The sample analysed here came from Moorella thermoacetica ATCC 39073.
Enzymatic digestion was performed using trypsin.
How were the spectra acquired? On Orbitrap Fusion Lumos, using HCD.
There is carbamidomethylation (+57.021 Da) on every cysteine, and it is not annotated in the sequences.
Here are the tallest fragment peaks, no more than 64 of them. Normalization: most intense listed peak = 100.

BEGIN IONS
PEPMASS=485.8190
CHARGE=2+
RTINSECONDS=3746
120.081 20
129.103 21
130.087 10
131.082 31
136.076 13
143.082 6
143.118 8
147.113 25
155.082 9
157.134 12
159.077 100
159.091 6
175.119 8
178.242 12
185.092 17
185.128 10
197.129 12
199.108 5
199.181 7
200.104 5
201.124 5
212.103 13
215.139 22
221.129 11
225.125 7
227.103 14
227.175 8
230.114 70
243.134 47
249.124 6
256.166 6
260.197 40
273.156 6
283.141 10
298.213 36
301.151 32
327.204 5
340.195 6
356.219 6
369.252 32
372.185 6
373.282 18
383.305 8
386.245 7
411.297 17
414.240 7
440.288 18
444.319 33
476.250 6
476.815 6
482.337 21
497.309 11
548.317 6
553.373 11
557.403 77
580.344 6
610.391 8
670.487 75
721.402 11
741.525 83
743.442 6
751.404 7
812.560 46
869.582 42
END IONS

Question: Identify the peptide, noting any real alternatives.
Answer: TGAAIIAIIK (99%)

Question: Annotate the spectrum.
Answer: y1-H2O = 129.103, y1-NH3 = 130.087, a2 = 131.082, internal-AA = 143.082, y1 = 147.113, internal-AI-CO = 157.134, b2 = 159.077, internal-AI = 185.128, internal-II-CO = 199.181, internal-GAA = 200.104, b3-H2O = 212.103, internal-II = 227.175, b3 = 230.114, internal-AAI = 256.166, y2 = 260.197, a4 = 273.156, b4-H2O = 283.141, internal-AII = 298.213, b4 = 301.151, internal-AAII = 369.252, y3 = 373.282, internal-IIAI = 411.297, y4 = 444.319, precursor-H2O++ = 476.815, y5 = 557.403, b7-H2O = 580.344, y6 = 670.487, y7 = 741.525, y8 = 812.560, y9 = 869.582

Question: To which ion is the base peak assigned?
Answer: That peak, m/z 159.077, is b2: the first 2 residues (TG), charge 1+.

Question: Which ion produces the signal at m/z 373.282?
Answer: m/z 373.282, ion y3, the last 3 residues (IIK), charge 1+.

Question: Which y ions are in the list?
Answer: y1, y2, y3, y4, y5, y6, y7, y8 and y9.

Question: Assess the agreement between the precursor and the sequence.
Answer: Expected m/z 485.8184; deviation +1.2 ppm.